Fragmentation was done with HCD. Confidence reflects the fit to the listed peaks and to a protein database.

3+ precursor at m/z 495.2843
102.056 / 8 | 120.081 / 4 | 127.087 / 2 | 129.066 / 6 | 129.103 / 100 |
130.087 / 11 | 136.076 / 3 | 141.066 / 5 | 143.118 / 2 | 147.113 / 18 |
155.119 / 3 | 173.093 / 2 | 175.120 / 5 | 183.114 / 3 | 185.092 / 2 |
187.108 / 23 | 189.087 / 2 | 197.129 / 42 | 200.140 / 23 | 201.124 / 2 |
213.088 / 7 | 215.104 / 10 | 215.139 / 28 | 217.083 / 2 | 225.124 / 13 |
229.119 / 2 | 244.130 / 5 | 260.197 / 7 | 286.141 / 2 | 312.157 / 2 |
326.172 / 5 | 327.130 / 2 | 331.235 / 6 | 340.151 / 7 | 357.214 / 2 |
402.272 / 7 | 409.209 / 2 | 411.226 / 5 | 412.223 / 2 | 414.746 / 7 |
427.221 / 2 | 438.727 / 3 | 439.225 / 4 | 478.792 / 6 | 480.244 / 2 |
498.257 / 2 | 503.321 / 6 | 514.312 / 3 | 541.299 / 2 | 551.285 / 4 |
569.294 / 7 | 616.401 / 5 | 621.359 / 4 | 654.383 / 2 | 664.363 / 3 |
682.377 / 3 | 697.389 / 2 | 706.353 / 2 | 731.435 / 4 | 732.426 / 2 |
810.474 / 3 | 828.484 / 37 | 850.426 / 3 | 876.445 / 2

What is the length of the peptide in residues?
It contains 14 residues.

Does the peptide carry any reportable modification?
No reportable modification.

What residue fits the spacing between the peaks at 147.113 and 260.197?
The spacing comes out at 113.084. That corresponds to leucine or isoleucine (L/I), residue mass 113.084.

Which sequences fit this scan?
ELDVAKPDLTAALK
ID confidence: 99%

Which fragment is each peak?
129.103 -> y1-H2O, 828.484 -> y8, 215.139 -> a2, 147.113 -> y1, 225.124 -> b2-H2O, 130.087 -> y1-NH3, 102.056 -> a1, 569.294 -> int. PDLTAA, 414.746 -> y8²⁺, 340.151 -> b3-H2O, 402.272 -> y4, 260.197 -> y2, 478.792 -> y9²⁺, 503.321 -> y5, 331.235 -> y3, 326.172 -> int. PDL, 616.401 -> y6, 244.130 -> int. TAA, 621.359 -> y12²⁺, 731.435 -> y7, 810.474 -> y8-H2O, 514.312 -> y10²⁺, 850.426 -> b8-H2O, 498.257 -> int. PDLTA, 286.141 -> int. DVA, 427.221 -> int. PDLT, 412.223 -> int. AKPD, 357.214 -> y7-H2O²⁺

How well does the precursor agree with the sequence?
Using the theoretical m/z of 495.2837, one obtains an error of +1.2 ppm.

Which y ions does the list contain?
y1, y2, y3, y4, y5, y6, y7, y8, y9, y10 and y12.